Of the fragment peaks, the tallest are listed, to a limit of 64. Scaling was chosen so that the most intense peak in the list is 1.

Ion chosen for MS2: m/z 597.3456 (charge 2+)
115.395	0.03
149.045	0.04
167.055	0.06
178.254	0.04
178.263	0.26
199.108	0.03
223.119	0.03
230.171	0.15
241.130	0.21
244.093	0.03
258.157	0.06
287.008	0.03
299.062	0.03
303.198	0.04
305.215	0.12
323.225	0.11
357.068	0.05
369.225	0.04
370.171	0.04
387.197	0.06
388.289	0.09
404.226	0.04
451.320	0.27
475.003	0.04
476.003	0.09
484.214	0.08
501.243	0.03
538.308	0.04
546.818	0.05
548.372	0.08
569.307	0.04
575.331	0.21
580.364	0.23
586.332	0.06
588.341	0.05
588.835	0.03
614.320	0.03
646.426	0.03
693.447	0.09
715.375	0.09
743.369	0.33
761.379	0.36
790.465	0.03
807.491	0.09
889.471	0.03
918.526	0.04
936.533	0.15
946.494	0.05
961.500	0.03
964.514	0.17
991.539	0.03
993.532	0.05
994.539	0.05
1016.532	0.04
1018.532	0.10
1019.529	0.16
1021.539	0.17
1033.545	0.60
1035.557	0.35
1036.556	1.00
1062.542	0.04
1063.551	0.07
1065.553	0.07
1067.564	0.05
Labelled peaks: b2-NH3 at 241.130, b2 at 258.157, cleaved tag at 305.215, b3-NH3 at 370.171, b3 at 387.197, y1 at 451.320, b4-NH3 at 484.214, b4 at 501.243, y6-NH3²⁺ at 538.308, y6²⁺ at 546.818, y2 at 580.364, a5 at 586.332, precursor-H2O²⁺ at 588.341, precursor-NH3²⁺ at 588.835, b5 at 614.320, y3 at 693.447, a6 at 715.375, b6 at 743.369, y4-NH3 at 790.465, y4 at 807.491, y5-H2O at 918.526, y5 at 936.533
Potential peptides:
#1 TRENLEK(+304.21) (99%)
Mods: a TMTpro tag on K7
Molecular formula: C44[13C]7H89N13[15N]2O17
Precursor error: +2.5 ppm
Share of listed intensity explained: 30%
Bonds covered: 6 of 6
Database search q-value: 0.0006
Protein match: Caveolae-associated protein 1 (Cavin1, O54724)
Residues: 250-256
Order not fixed by the main ion series: none

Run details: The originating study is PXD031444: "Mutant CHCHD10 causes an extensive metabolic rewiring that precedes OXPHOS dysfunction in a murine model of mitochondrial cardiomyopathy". The specimen is from Mus musculus. Conditions of this sample: material: heart. The digesting enzyme was trypsin. Which instrument and fragmentation? Orbitrap Fusion Lumos and HCD.